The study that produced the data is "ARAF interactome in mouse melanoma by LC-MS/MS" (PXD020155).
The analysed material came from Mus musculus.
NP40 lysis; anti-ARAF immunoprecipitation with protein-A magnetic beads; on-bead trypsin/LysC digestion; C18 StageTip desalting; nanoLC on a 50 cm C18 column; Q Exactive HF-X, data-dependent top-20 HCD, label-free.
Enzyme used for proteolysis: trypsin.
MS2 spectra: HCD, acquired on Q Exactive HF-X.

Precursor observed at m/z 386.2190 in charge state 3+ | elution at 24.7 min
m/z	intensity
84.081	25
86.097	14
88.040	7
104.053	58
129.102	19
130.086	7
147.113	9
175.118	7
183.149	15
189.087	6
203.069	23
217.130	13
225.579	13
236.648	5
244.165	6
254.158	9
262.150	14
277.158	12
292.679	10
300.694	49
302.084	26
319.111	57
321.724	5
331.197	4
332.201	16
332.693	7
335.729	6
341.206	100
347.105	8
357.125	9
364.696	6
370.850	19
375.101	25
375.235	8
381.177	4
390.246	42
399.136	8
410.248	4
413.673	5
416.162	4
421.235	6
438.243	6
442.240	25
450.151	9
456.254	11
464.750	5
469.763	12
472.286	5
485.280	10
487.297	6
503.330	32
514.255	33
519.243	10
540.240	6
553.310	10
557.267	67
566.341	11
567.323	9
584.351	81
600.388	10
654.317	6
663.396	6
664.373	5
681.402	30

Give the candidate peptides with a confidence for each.
RLGDDPLSRK (99%)

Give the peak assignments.
immonium K-NH3 = 84.081; immonium L/I = 86.097; immonium D = 88.040; y1-H2O = 129.102; y1-NH3 = 130.086; y1 = 147.113; y5++ = 300.694; y3 = 390.246; b4 = 442.240; y4 = 503.330; b5-NH3 = 540.240; b5 = 557.267; y5 = 600.388; b6 = 654.317

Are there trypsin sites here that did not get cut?
2 (after R1 and R9).